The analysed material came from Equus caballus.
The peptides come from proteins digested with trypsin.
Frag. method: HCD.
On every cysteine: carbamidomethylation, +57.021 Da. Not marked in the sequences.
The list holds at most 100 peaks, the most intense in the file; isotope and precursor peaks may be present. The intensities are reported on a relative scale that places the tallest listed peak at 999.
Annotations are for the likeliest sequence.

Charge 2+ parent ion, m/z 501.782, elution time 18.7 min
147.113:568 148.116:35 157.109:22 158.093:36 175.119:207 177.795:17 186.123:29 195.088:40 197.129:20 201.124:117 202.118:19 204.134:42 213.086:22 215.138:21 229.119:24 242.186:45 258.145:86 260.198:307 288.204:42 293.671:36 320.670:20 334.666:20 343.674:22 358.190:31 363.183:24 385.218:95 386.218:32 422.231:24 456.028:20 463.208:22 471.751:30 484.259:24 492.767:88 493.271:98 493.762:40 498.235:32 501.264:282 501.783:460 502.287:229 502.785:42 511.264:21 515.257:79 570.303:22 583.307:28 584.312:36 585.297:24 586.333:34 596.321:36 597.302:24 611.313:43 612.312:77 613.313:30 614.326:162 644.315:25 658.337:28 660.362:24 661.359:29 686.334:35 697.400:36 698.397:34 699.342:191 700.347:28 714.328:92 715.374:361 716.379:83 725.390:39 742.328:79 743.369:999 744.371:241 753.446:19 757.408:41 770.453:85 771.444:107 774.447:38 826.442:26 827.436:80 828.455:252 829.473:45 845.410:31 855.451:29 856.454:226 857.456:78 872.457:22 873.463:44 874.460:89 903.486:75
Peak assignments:
  147.113 y1
  260.198 y2
  774.447 y6
  903.486 y7
  229.119 b2
  385.218 b3
  614.326 b5
  743.369 b6
  856.454 b7
  242.186 y2-H2O
  596.321 b5-H2O
  597.302 b5-NH3
  363.183 b6-H2O++
  201.124 a2
  586.333 a5
  715.374 a6
  828.455 a7
  493.271 precursor-NH3++
  501.783 precursor++
  386.218 int(RQT)
  515.257 int(ERQT)
  148.116 y1 iso1
  502.287 precursor++ iso1
  502.785 precursor++ iso2
  716.379 a6 iso1
  744.371 b6 iso1
  857.456 b7 iso1
Ranking:
1) VERQTELK: almost certain, 99%
Modified residues: none | Elemental formula: C42H75N13O15 | Calculated mass: 1001.5506 Da | Intensity explained: 63% | Observed mass: 1001.549 Da | Order not fixed by the main ion series: Q4-T5